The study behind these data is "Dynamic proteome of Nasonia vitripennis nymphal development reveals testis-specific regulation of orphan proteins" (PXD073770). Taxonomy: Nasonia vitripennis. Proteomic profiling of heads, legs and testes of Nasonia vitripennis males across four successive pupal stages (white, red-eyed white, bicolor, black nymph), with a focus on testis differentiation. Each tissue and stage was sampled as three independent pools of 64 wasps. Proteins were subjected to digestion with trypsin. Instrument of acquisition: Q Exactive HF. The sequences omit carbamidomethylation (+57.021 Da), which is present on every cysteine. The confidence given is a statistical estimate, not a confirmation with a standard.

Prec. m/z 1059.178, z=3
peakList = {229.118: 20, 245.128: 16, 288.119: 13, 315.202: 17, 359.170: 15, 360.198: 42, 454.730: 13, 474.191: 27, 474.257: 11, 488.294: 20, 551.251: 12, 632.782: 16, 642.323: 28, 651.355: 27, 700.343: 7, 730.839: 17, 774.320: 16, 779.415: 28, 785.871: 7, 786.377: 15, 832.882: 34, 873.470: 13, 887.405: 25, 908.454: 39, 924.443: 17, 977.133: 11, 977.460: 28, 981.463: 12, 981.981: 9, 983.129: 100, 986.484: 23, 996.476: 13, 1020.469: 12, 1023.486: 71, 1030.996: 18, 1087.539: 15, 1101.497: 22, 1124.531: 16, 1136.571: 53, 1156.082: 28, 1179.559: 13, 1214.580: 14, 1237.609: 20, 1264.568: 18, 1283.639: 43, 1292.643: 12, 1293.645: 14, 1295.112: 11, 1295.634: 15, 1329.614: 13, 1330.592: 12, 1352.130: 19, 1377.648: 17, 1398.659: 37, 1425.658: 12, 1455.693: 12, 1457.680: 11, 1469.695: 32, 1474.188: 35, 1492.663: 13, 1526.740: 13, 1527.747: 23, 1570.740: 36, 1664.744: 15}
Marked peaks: {"b_2": 229.12, "internal PF": 245.13, "internal TAD": 288.12, "internal PFN": 359.17, "y_3": 360.20, "y_7(2+)": 454.73, "y_4": 488.29, "y_10(2+)": 642.32, "y_5": 651.36, "internal PFNDYH": 774.32, "y_6": 779.42, "y_13(2+)": 785.87, "y_7": 908.45, "y_16(2+)": 981.46, "y_24(3+)": 983.13, "b_17(2+)": 1020.47, "y_8": 1023.49, "y_17(2+)": 1031.00, "y_18(2+)": 1087.54, "y_9": 1136.57, "y_19(2+)": 1156.08, "b_10": 1214.58, "y_20(2+)": 1237.61, "y_10": 1283.64, "y_21(2+)": 1295.11, "b_11": 1329.61, "y_22(2+)": 1352.13, "y_11": 1398.66, "y_23(2+)": 1425.66, "y_12": 1469.70, "y_24(2+)": 1474.19, "b_12": 1492.66, "y_13": 1570.74}
Peptide: DIPFNDYHLVDYLTADFLDEQYKGQR
Confidence: 0.90
Modifications: none | Calculated mass: 3174.4934 Da | Backbone bonds with an ion: 22 of 25 | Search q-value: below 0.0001 | Protein: Ferritin (100116376, A0A7M6UVZ8) | Taxon: Nasonia vitripennis | Precursor neutral mass: 3174.512 Da | Order taken from the database: D1-I2, G24-R26